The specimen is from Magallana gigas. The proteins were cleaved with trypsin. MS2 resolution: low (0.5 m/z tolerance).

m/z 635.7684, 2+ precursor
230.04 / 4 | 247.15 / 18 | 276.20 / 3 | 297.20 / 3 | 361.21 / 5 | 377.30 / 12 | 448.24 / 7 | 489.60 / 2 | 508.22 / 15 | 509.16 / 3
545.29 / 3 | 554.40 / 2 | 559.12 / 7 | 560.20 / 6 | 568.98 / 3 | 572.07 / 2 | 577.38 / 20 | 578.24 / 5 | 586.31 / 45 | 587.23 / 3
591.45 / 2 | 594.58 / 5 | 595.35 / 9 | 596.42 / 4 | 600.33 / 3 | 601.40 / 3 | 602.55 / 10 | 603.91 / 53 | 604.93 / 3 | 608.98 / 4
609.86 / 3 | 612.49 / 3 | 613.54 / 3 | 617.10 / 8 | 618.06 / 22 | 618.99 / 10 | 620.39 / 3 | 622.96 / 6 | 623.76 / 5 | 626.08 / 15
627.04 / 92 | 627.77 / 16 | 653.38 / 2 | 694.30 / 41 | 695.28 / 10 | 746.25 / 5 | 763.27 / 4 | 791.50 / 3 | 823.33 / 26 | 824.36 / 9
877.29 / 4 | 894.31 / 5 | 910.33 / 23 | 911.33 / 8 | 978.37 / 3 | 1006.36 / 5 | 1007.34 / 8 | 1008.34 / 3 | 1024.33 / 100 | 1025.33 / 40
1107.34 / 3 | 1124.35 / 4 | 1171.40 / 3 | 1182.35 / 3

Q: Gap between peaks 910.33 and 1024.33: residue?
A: The difference is 114.00, which corresponds to asparagine (N), residue mass 114.04.

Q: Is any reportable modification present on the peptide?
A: Yes, it has oxidation on M2.

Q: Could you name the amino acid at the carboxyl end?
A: That is lysine (K).

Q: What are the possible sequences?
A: VM[+15.9949]NSEGEMTEK
Confidence: very high, 99%
Other contenders: nothing close

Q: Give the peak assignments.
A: 247.15 = b2+, 276.20 = y2+, 361.21 = b3+, 377.30 = y3+, 448.24 = b4+, 508.22 = y4+, 509.16 = y4+ 13C, 559.12 = b5-H2O+, 577.38 = y10-H2O++ or b5+, 586.31 = y10++, 627.04 = prec-H2O++, 694.30 = y6+, 695.28 = y6+ 13C, 746.25 = b7-NH3+, 763.27 = b7+, 823.33 = y7+, 824.36 = y7+ 13C, 877.29 = b8-NH3+, 894.31 = b8+, 910.33 = y8+, 911.33 = y8+ 13C, 978.37 = b9-NH3+, 1006.36 = y9-H2O+, 1007.34 = y9-NH3+, 1008.34 = y9-NH3+ 13C, 1024.33 = y9+, 1025.33 = y9+ 13C, 1107.34 = b10-NH3+, 1124.35 = b10+, 1171.40 = y10+

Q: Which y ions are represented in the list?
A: y2, y3, y4, y6, y7, y8, y9 and y10.

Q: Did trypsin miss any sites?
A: Count: 0.

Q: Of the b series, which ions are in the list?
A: b2, b3, b4, b7, b8 and b10.